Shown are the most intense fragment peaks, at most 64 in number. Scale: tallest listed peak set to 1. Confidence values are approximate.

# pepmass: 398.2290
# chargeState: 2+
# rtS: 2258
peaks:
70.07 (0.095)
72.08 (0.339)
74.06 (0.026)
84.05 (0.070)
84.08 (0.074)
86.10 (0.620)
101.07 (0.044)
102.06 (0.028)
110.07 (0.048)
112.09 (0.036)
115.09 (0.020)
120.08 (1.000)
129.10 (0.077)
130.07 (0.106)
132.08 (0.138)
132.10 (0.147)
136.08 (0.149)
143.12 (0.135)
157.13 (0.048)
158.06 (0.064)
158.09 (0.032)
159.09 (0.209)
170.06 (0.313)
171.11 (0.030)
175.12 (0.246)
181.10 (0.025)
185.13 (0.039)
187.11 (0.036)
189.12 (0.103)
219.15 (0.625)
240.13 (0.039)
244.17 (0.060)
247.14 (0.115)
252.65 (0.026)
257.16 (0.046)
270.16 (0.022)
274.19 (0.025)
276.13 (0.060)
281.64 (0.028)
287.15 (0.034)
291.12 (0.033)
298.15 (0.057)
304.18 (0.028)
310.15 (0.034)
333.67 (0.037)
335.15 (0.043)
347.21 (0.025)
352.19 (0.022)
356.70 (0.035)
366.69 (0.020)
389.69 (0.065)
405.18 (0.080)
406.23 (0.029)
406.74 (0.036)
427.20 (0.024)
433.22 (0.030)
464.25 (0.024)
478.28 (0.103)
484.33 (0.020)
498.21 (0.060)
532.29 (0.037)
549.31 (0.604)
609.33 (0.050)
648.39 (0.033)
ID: FVAGFVR [0.99]
Chemical formula: C39H58N10O8 | Monoisotopic mass: 794.4439 Da | Explained intensity: 50% | Backbone bonds with an ion: 5 of 6
Assignments: 72.08 imm V | 112.09 imm R-NH3 | 120.08 imm F | 143.12 internal VA-CO | 158.09 y1-NH3 | 171.11 internal VA | 175.12 y1 | 219.15 a2 | 247.14 b2 | 257.16 y2-NH3 | 274.19 y2 | 276.13 internal AGF | 478.28 y4 | 532.29 y5-NH3 | 549.31 y5 | 648.39 y6

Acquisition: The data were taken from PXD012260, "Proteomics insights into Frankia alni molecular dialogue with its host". Organism: Frankia alni ACN14a. Experimental condition: strain: ACN14a. Proteolytic enzyme: trypsin. Which instrument? Q Exactive.